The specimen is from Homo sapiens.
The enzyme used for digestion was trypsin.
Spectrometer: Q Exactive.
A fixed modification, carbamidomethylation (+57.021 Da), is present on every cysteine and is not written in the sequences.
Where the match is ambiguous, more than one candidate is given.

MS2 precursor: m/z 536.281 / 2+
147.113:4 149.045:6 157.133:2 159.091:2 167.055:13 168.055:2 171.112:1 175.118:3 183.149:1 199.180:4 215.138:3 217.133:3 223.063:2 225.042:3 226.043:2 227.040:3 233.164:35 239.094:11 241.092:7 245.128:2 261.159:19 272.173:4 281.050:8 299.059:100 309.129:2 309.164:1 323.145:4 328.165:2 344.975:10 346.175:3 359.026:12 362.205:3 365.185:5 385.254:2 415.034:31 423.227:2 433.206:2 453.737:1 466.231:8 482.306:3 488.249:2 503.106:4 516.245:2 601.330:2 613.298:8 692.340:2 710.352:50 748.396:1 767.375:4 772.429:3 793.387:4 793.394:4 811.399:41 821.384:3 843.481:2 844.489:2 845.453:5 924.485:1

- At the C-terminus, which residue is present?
  K, lysine.

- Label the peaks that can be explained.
  147.113 y(1) +K
365.185 y(3) +SM
466.231 y(4) +T
613.298 y(5) +F
710.352 y(6) +P
811.399 y(7) +T
924.485 y(8) +L
261.159 b(2) +FL
362.205 b(3) +T
692.340 y(6)-H2O
793.394 y(7)-H2O
453.737 y(8)-H2O^2
233.164 a(2)
328.165 int. TPF-H2O
346.175 int. TPF
433.206 int. PFTS

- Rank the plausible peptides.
  FLTPFTSMK, near certain

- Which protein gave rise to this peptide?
  Inter-alpha-trypsin inhibitor heavy chain H5 (ITIH5, Q86UX2), residues 614 to 622.